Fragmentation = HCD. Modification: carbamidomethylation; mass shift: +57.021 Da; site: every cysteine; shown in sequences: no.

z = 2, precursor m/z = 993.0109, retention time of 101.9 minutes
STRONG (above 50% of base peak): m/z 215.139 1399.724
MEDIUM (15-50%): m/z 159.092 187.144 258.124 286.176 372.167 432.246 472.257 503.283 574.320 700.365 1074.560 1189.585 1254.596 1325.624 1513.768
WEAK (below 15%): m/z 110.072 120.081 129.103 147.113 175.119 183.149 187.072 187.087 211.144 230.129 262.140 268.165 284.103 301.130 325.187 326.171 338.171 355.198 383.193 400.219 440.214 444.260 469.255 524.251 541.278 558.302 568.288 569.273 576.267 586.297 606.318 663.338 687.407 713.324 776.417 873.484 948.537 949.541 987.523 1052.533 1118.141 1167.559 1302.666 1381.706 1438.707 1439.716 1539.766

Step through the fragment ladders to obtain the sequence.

From precursor m/z 993.0109 and charge 2+, the neutral mass comes to 1984.007 Da.

In the y series, reading runs from the C-terminus and begins at water plus a proton (19.018):
y1 147.113: +128.095 = K
y2 262.140: +115.027 = D
y4 432.246: +170.106 = a gap that may be A + V, or G + L/I (this step gives no order)
y5 503.283: +71.037 = A
y6 574.320: +71.037 = A
y7 687.407: +113.087 = L/I
y8 873.484: +186.077 = W
y9 987.523: +114.039 = N
y10 1074.560: +87.037 = S
y11 1189.585: +115.025 = D
y12 1302.666: +113.081 = L/I
y13 1399.724: +97.058 = P
y14 1513.768: +114.044 = N
MH+ minus the last y ion: 471.25 = an open gap

b ladder (N-terminus first), start = proton (1.007):
b2 215.139: +214.132 = a gap that may be L/I + T (this step gives no order)
b3 286.176: +71.037 = A
b4 472.257: +186.081 = W
b5 586.297: +114.040 = N

These steps get as far as [gap 214.132]AWNPLDSNWLAA[gap 170.106]DK, leaving the gaps open. Mass does not tell L from I, so L stands for either.

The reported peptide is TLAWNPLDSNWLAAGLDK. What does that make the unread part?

TL accounts for the 214.132 gap (calc. 214.132).
GL accounts for the 170.106 gap (calc. 170.106).
Peptide mass: 1984.005 Da (calculated).

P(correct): 99%
Peak assignments: 1399.724 is y13 | 215.139 is b2 | 159.092 is immonium W | 286.176 is b3 | 574.320 is y6 | 187.144 is a2 | 258.124 is internal AW | 1513.768 is y14 | 1074.560 is y10 | 1189.585 is y11 | 503.283 is y5 | 432.246 is y4 | 700.365 is y13++ | 372.167 is internal AWN | 472.257 is b4 | 586.297 is b5 | 687.407 is y7 | 301.130 is internal WN | 262.140 is y2 | 230.129 is internal AW-CO | 444.260 is a4 | 569.273 is b5-NH3 | 873.484 is y8 | 147.113 is y1 | 1302.666 is y12 | 129.103 is y1-H2O | 568.288 is b5-H2O | 713.324 is internal PLDSNW | 183.149 is internal PL-CO | 987.523 is y9 | 326.171 is internal PLD | 325.187 is internal NPL | 440.214 is internal NPLD | 211.144 is internal PL | 1381.706 is y13-H2O | 268.165 is b3-H2O | 558.302 is a5
Probable co-eluting peptide: ASGDGESLDEDSEFTLASDFEIGHFFR (3+, m/z 993.44): 175.119 is y1 | 469.255 is y3 | 606.318 is y4 | 663.338 is y5 | 776.417 is y6 | 1052.533 is y8 | 1167.559 is y9 | 1254.596 is y10 | 1325.624 is y11 | 1438.707 is y12 | 1539.766 is y13